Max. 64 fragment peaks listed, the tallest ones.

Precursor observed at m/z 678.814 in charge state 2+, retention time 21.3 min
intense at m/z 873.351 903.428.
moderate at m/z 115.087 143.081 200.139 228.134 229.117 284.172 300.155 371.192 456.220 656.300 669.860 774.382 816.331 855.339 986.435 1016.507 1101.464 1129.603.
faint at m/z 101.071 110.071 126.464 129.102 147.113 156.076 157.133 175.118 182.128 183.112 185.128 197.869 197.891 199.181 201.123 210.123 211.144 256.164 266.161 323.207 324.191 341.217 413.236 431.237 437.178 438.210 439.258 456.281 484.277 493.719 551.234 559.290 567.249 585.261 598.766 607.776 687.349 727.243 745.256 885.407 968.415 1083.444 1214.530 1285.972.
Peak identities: 147.113 y1 +K, 284.172 y2 +H, 456.220 y4 +GD, 585.261 y5 +E, 656.300 y6 +A, 816.331 y7 +C[Carbamidomethyl], 873.351 y8 +G, 437.178 y8++, 986.435 y9 +L, 493.719 y9++, 1101.464 y10 +D, 551.234 y10++, 607.776 y11++ +L, 143.081 b2 +AA, 256.164 b3 +L, 371.192 b4 +D, 484.277 b5 +L, 129.102 y1-H2O, 266.161 y2-H2O, 438.210 y4-H2O, 567.249 y5-H2O, 855.339 y8-H2O, 968.415 y9-H2O, 1083.444 y10-H2O, 598.766 y11-H2O++, 115.087 a2, 456.281 a5, 157.133 int(AL-CO), 185.128 int(AL), 201.123 int(LD-CO), 229.117 int(LD), 300.155 int(ALD), 413.236 int(ALDL), 110.071 imm(H)
Peptide: AALDLGC[Carbamidomethyl]AEGDHK, 0.99
Chemical formula: C55H89N17O21S | Protein: CFEM domain-containing protein (SMACR_08019, A0A8S8ZT60) | Order not shown by the fragments: G10-D11
Another precursor seems to contribute: QVLIESQQANAR (2+), giving 175.118 y1, 228.134 b2, 341.217 b3, 431.237 y4, 559.290 y5, 687.349 y6, 774.382 y7, 903.428 y8, 1016.507 y9

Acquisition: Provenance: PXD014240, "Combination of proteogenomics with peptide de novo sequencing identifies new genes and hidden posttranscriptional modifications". The sample under study is from Sordaria macrospora. The sample: strain: R19027 (wild type); genotype: wild type; genome: PRJNA391581; material: mycelium; time: 7 days; medium: BMM liquid medium; method: trypsin digestion, pH 8. For digestion, trypsin was used.